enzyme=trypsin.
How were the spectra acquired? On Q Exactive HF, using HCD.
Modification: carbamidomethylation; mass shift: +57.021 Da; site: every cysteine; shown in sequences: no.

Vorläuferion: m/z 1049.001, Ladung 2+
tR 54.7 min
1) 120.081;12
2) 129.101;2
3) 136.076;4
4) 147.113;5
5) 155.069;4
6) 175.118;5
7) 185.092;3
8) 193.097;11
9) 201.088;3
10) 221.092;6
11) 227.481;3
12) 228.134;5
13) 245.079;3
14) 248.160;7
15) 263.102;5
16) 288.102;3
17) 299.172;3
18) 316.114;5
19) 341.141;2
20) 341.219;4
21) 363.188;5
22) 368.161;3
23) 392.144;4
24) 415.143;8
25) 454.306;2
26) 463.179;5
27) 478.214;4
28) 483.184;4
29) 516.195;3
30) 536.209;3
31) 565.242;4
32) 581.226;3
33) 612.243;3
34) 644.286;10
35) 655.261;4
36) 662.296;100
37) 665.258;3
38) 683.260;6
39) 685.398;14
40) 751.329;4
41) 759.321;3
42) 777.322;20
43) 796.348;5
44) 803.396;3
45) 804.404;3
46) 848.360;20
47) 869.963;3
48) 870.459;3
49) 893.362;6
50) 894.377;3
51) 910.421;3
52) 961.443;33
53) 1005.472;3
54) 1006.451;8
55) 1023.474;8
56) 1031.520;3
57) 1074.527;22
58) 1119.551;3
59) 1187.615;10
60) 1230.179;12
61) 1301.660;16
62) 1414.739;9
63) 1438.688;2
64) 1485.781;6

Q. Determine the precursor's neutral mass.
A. 2095.987 Da, the result of (m/z minus 1.00728) times 2.

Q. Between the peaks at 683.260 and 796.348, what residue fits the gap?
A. The interval measures 113.088 and matches leucine or isoleucine (L/I), residue mass 113.084.

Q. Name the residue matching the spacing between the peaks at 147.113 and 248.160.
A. The two peaks differ by 101.047; this matches threonine (T), residue mass 101.048.

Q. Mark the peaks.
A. y1 +K at 147.113, y2 +T at 248.160, y3 +D at 363.188, y4 +D at 478.214, y5 +S at 565.242, y6 +P at 662.296, y7 +D at 777.322, y8 +A at 848.360, y9 +L at 961.443, y10 +I at 1074.527, y11 +L at 1187.615, y12 +N at 1301.660, y13 +L at 1414.739, y14 +A at 1485.781, b2 +GY at 221.092, b3 +F at 368.161, b4 +D at 483.184, b6 +EA at 683.260, b7 +L at 796.348, b9 +NL at 1023.474, y1-18 at 129.101, y6-18 at 644.286, y7-18 at 759.321, b6-18 at 665.258, b8-17 at 893.362, b9-18 at 1005.472, b9-17 at 1006.451, a2 at 193.097, internal-PS at 185.092, internal-EA at 201.088, internal-LN at 228.134, internal-FD at 263.102, internal-ALN at 299.172, internal-DEA at 316.114, internal-LNL at 341.219, internal-FDE at 392.144, internal-DPSD at 415.143, internal-FDEA at 463.179, internal-PSDDT at 516.195, imm. F at 120.081, imm. Y at 136.076

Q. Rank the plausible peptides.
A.
1) GYFDEALNLILADPSDDTK	99%

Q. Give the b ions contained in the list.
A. b2, b3, b4, b6, b7 and b9.